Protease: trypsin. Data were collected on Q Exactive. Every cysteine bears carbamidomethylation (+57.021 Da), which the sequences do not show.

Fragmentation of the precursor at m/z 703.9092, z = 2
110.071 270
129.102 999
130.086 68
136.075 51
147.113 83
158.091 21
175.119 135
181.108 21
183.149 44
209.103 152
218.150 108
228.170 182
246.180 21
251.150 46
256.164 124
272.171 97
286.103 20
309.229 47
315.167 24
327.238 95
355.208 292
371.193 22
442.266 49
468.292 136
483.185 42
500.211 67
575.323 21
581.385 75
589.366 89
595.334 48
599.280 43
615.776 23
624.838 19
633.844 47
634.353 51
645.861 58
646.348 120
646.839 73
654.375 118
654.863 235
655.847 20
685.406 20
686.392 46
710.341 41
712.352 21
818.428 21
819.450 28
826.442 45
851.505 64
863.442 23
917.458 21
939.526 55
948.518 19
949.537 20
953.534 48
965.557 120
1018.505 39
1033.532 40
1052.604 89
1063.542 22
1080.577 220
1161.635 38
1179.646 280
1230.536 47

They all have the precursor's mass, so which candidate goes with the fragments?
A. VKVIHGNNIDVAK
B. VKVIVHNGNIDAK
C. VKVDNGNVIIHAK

C, namely VKVDNGNVIIHAK. Count of matched b and y ions: 8 for A, 8 for B and 16 for C.

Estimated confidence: 0.99
Matched peaks: 110.071 -> imm(H) | 129.102 -> y1-H2O | 130.086 -> y1-NH3 | 147.113 -> y1 | 181.108 -> internal HA-CO | 209.103 -> internal HA | 218.150 -> y2 | 228.170 -> b2 | 251.150 -> internal IH | 309.229 -> b3-H2O | 327.238 -> b3 | 355.208 -> y3 | 442.266 -> b4 | 468.292 -> y4 | 595.334 -> b11++ | 645.861 -> y12-NH3++ | 654.375 -> y12++ | 710.341 -> b7-NH3 | 826.442 -> b8 | 851.505 -> y8 | 939.526 -> b9 | 948.518 -> y9-NH3 | 965.557 -> y9 | 1052.604 -> b10 | 1063.542 -> y10-NH3 | 1080.577 -> y10 | 1161.635 -> y11-H2O | 1179.646 -> y11